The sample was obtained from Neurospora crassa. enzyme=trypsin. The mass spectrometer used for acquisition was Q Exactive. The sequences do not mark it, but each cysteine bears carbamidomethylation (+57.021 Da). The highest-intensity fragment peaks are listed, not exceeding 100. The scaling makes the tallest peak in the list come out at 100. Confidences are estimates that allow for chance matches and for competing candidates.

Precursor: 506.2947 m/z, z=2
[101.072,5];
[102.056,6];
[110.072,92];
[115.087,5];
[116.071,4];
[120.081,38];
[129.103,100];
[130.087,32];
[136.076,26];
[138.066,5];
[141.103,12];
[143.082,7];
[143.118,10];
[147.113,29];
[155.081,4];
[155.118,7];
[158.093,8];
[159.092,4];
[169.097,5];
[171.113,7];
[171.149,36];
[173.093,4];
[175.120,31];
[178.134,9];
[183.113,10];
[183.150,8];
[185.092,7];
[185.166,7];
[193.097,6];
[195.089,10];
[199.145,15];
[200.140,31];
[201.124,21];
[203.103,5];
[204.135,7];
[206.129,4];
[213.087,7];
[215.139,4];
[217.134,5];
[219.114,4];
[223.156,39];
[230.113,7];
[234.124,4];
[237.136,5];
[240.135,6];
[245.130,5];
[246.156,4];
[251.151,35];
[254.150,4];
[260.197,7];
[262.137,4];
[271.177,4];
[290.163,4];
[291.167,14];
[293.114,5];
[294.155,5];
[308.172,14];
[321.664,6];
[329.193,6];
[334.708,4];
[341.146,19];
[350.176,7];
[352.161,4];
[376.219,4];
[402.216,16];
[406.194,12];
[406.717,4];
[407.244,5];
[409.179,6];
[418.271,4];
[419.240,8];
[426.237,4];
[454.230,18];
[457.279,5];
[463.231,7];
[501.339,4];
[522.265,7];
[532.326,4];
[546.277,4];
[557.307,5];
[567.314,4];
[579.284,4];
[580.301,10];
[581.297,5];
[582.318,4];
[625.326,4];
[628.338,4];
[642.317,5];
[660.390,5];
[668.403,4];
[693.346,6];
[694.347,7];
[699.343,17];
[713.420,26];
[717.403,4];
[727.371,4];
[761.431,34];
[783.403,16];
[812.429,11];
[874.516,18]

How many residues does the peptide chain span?
8 amino acid residues.

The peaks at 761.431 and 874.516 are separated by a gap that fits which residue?
Here the gap is 113.085, a match for leucine or isoleucine (L/I) with its residue mass of 113.084.

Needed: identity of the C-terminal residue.
Residue: arginine (R).

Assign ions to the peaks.
101.07 (Q immonium), 110.07 (H immonium), 120.08 (F immonium), 158.09 (y1-NH3), 175.12 (y1), 223.16 (a2), 251.15 (b2), 402.22 (y3-NH3), 419.24 (y3), 463.23 (b4-NH3), 532.33 (y4), 660.39 (y5), 761.43 (y6), 874.52 (y7)

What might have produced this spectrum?
HLTQIPFR
Match probability: 90%
Other possibilities: none

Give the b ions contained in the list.
b2.

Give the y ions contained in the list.
y1, y3, y4, y5, y6 and y7.

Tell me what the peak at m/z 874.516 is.
The peak at m/z 874.516 comes from y7, that is, the last 7 residues (LTQIPFR), charge 1+.